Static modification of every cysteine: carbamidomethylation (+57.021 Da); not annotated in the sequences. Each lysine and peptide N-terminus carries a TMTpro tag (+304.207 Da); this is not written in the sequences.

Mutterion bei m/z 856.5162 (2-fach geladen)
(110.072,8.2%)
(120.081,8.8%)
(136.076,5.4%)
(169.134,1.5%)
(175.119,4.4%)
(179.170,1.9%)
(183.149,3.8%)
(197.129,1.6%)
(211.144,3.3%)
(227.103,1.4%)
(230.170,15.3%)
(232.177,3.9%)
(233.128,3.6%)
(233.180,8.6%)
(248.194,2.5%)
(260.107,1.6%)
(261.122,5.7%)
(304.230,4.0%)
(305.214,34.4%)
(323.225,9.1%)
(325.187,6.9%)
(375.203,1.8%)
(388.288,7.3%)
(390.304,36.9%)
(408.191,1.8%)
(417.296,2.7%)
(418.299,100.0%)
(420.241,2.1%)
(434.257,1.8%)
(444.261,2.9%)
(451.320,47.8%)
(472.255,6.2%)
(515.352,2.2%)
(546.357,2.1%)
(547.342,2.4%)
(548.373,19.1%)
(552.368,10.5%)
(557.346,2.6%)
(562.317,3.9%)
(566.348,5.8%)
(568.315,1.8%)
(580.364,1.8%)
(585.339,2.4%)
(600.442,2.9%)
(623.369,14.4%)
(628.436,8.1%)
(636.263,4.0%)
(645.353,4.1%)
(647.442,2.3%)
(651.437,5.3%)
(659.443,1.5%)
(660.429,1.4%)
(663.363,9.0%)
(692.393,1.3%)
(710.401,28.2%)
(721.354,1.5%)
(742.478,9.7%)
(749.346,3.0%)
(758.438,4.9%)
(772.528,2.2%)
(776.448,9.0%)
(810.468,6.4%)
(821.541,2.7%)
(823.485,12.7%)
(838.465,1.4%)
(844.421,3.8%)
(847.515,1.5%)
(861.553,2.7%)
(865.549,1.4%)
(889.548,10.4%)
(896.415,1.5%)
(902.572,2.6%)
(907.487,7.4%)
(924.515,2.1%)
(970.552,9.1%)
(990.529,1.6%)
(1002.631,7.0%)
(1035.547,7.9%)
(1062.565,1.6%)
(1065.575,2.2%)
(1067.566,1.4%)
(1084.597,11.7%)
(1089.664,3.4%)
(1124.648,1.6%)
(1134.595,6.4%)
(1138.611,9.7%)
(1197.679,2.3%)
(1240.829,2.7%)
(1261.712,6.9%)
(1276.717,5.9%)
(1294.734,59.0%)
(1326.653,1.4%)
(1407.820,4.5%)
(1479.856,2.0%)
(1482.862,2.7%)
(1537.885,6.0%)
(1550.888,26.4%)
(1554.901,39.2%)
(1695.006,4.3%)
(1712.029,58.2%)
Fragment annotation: y1 = 451.320, y2 = 566.348, y3 = 623.369, y4 = 710.401, y5 = 823.485, y6 = 970.552, y7 = 1084.597, y8 = 1197.679, y9 = 1294.734, b1 = 418.299, b2 = 515.352, b3 = 628.436, b4 = 742.478, b5 = 889.548, b6 = 1002.631, b7 = 1089.664, b9 = 1261.712, y4-H2O = 692.393, y7-NH3 = 1067.566, y9-H2O = 1276.717, a1 = 390.304, a3 = 600.442, a5 = 861.553, prec-H2O²⁺ = 847.515, prec = 1712.029, int. PL-CO = 183.149, int. PL = 211.144, int. PLN = 325.187, int. LNF = 375.203, int. PLNF = 472.255, int. PLNFL = 585.339, imm(F) = 120.081, tag ion = 305.214
Match: LPLNFLSGDK, 0.99
Share of listed intensity explained: 60%
Cleavages seen: 9 of 9
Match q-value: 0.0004
Protein match: N-alpha-acetyltransferase 15, NatA auxiliary subunit (NAA15, A0A9F2QY55)
Species: Python bivittatus
Precursor neutral mass: 1711.018 Da

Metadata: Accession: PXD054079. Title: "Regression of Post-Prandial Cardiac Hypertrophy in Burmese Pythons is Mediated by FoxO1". The biological source of the sample is Python bivittatus. Conditions of this sample: material: heart ventricle tissue; mixed: pooled feeding timepoints (TMT multiplex). Digestion protease: trypsin. Instrument: Q Exactive HF-X. These are deconvoluted peaks, so an ion of higher charge, the precursor included, can appear at its 1+ m/z.